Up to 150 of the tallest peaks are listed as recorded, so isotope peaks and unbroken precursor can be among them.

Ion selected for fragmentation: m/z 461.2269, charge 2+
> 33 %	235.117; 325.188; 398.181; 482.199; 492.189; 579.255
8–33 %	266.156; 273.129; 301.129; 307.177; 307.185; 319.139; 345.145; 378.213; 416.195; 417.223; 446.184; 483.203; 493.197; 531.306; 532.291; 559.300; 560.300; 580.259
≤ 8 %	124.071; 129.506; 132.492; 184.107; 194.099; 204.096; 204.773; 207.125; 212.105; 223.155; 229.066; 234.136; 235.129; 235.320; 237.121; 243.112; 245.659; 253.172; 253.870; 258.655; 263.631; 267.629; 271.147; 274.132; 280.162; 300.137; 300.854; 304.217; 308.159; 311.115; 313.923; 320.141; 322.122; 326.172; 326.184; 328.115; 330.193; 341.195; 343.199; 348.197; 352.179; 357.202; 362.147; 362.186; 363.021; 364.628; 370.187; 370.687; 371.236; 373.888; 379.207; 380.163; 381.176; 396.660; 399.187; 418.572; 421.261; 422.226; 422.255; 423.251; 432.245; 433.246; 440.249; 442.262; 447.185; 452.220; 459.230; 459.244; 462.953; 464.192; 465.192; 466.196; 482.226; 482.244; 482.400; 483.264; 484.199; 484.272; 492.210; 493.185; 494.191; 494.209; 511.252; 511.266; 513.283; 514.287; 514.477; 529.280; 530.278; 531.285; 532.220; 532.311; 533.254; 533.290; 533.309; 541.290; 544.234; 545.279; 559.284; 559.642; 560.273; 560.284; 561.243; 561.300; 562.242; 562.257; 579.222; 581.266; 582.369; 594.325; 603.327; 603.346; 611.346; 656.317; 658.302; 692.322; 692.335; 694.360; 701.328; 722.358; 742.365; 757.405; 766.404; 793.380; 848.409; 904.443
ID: QTIPHYY (prob. 99%)
Chemical formula: C44H60N10O12; Precursor mass error: +0.0 ppm; Backbone bonds with an ion: 6 of 6; Protein: Dihydrolipoyllysine-residue acetyltransferase component of pyruvate dehydrogenase complex, mitochondrial (DLAT, P10515); Position in protein: 441-447; Taxon: Homo sapiens; Neutral mass: 920.439 Da; Peptide ends: one end was not made by the enzyme
Peak labels: 212.105 = b2-H2O+, 325.188 = b3-H2O+, 326.172 = b3-NH3+, 343.199 = b3+, 345.145 = y2+, 370.687 = b6++, 398.181 = PHY internal, 399.187 = PHY internal 13C, 440.249 = b4+, 452.220 = parent-H2O++, 464.192 = y3-H2O+, 465.192 = y3-H2O+ 13C, 482.199 = y3+, 511.266 = IPHY internal, 559.300 = b5-H2O+, 560.273 = b5-NH3+, 561.243 = y4-H2O+, 562.242 = y4-H2O+ 13C, 579.255 = y4+, 580.259 = y4+ 13C, 581.266 = y4+ 13C2, 692.335 = y5+, 722.358 = b6-H2O+, 793.380 = y6+

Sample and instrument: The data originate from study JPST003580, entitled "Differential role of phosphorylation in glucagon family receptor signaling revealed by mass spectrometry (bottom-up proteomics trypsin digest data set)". The sample was prepared from Homo sapiens. Sample conditions: strain: FreeStyle 293-F; material: cells; treatment: glucagon (1-29); dose: 1 µM; time: 10 min. The protease here was trypsin.